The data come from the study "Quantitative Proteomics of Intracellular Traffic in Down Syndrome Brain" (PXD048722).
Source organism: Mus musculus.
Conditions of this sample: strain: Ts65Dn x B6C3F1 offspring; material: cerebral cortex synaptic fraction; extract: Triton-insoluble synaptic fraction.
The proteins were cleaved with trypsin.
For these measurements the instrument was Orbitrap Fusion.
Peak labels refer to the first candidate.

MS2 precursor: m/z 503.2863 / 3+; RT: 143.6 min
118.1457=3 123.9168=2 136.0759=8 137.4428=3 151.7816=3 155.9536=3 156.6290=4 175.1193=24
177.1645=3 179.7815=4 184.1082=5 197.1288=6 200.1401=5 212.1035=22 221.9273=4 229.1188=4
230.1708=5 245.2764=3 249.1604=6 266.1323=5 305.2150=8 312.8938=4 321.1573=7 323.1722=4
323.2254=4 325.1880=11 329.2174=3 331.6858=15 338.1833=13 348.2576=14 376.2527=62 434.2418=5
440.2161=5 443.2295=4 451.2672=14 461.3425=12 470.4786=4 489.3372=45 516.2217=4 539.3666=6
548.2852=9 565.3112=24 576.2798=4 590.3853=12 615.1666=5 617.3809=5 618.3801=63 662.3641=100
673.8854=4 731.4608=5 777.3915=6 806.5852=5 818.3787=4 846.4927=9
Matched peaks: {"175.1193": "y1", "338.1833": "y2", "451.2672": "y3", "565.3112": "y4", "662.3641": "y5", "331.6858": "y5^2", "777.3915": "y6", "376.2527": "b1", "489.3372": "b2", "618.3801": "b3", "731.4608": "b4", "846.4927": "b5", "321.1573": "y2-17", "434.2418": "y3-17", "548.2852": "y4-17", "323.1722": "y5-17^2", "348.2576": "a1", "461.3425": "a2", "590.3853": "a3", "184.1082": "internal-PN-28", "212.1035": "internal-PN", "229.1188": "internal-LD", "325.1880": "internal-PNL", "440.2161": "internal-LDPN", "136.0759": "Imm-Y", "305.2150": "whole tag"}
Plausible peptides:
  [TMTpro]-ALELDPNLYR, 99%
Molecular formula: C62[13C]7H111N15[15N]2O20; Precursor mass error: +0.3 ppm; Backbone bonds with an ion: 9 of 9; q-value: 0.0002